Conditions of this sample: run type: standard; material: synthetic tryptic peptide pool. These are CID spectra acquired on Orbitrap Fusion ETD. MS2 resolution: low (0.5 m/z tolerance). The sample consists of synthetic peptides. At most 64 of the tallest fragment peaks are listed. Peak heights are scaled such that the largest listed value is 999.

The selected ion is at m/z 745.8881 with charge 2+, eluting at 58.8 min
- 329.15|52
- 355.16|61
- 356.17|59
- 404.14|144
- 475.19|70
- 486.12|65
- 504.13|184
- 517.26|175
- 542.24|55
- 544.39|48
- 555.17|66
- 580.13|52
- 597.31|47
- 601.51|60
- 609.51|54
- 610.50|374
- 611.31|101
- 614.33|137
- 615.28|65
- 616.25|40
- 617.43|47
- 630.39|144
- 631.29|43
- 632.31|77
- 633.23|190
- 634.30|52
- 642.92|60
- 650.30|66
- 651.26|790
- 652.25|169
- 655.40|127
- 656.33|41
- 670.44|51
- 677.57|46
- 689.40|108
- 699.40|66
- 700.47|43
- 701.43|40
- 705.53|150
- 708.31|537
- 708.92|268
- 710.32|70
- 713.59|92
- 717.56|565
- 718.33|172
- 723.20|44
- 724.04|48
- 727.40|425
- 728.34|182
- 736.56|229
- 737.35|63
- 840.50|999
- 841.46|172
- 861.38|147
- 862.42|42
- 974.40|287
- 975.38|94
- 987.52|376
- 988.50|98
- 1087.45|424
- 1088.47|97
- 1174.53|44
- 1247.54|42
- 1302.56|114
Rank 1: AGGC(cam)SAFPLLLSQLG, confident
Monoisotopic mass: 1489.7599 Da | Precursor error: +1.2 ppm | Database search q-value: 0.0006
Fragment annotation: {"404.14": "y4", "486.12": "b6-H2O", "504.13": "b6", "517.26": "y5", "630.39": "y6", "631.29": "y6 iso1", "633.23": "b7-H2O", "634.30": "b7-H2O iso1", "651.26": "b7", "652.25": "b7 iso1", "840.50": "y8", "841.46": "y8 iso1", "861.38": "b9", "862.42": "b9 iso1", "974.40": "b10", "975.38": "b10 iso1", "987.52": "y9", "988.50": "y9 iso1", "1087.45": "b11", "1088.47": "b11 iso1", "1174.53": "b12", "1302.56": "b13"}